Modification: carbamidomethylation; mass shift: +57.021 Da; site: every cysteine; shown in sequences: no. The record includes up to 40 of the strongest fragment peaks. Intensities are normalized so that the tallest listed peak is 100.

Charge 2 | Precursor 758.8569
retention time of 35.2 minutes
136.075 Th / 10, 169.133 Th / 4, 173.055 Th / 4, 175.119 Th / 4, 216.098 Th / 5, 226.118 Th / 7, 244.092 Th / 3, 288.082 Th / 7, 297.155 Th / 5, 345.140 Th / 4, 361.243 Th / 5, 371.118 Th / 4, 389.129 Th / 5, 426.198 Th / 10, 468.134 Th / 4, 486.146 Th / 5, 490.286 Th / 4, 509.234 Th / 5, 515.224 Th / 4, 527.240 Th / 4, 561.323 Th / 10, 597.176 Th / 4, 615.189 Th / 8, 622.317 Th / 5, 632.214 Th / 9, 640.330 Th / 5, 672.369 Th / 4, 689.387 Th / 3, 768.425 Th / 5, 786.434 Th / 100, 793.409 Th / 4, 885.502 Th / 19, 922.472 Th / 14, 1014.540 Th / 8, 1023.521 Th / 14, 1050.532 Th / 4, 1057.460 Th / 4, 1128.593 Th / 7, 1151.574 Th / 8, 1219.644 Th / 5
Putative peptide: DGDTNEVPQAETLK
ID confidence: near certain
Modified residues: none
Error: -4.0 ppm
Protein match: Titin (Ttn, A2ASS6)
Species: Mus musculus
Observed mass: 1515.699 Da
Order taken from the database: D1-G2, T12-K14
Fragment matches: y(3) = 361.24 | y(4) = 490.29 | y(5) = 561.32 | y(6) = 689.39 | y(7) = 786.43 | y(8) = 885.50 | y(9) = 1014.54 | y(10) = 1128.59 | b(2) = 173.06 | b(3) = 288.08 | b(4) = 389.13 | b(6) = 632.21 | y(7)-H2O = 768.43 | b(4)-H2O = 371.12 | b(5)-NH3 = 486.15 | b(6)-NH3 = 615.19 | internal TN = 216.10 | internal PQ = 226.12 | internal NE = 244.09 | internal PQA = 297.16 | internal TNE = 345.14 | internal PQAE = 426.20 | internal PQAETL = 640.33

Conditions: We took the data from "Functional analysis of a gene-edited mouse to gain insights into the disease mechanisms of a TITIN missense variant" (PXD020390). The biological material was derived from Mus musculus. Sample conditions: material: heart. The digestion used trypsin. Instrument for these spectra: Q Exactive.